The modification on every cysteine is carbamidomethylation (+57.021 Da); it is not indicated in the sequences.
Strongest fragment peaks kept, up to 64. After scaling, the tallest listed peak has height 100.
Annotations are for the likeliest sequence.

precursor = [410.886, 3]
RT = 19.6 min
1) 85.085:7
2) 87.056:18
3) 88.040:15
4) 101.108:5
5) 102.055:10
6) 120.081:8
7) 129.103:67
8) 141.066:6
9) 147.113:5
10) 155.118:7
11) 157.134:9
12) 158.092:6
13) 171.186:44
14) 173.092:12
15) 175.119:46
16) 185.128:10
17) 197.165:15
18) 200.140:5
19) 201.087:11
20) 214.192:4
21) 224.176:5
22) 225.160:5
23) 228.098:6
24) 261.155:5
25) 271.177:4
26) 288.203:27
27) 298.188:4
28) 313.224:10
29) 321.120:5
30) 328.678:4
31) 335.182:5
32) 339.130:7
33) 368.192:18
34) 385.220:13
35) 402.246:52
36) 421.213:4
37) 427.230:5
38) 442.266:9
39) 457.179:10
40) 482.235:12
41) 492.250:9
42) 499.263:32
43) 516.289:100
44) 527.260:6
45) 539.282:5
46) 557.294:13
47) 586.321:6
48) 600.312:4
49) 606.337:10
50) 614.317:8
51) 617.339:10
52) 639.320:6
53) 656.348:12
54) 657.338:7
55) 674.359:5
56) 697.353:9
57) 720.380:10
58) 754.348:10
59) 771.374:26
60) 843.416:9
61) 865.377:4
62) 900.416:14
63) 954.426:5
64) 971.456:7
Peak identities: 175.12 is y1, 288.20 is y2, 402.25 is y3, 516.29 is y4, 617.34 is y5, 674.36 is y6, 313.22 is b3, 442.27 is b4, 557.29 is b5, 614.32 is b6, 158.09 is y1-NH3, 271.18 is y2-NH3, 385.22 is y3-NH3, 499.26 is y4-NH3, 600.31 is y5-NH3, 656.35 is y6-H2O, 657.34 is y6-NH3, 328.68 is y6-H2O(2+), 771.37 is y7-H2O, 900.42 is y8-H2O, 971.46 is y9-H2O, 224.18 is b2-H2O, 225.16 is b2-NH3, 539.28 is b5-H2O, 697.35 is b7-H2O, 101.11 is a1, 214.19 is a2, 586.32 is a6, 157.13 is internal-IA-CO, 173.09 is internal-AE-CO, 185.13 is internal-IA, 201.09 is internal-AE, 87.06 is immonium N, 88.04 is immonium D, 102.06 is immonium E
Candidate: KIAEDGTNNIR
Confidence: 0.99
PTMs: none | Formula: C50H87N17O19 | Calculated mass: 1229.6364 Da | Bond coverage: 8 of 10 | Order not shown by the fragments: K1-A3

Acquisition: Sample details: organism: Treponema phagedenis; material: cell pellet. Proteolytic enzyme: trypsin. These spectra were measured on Q Exactive.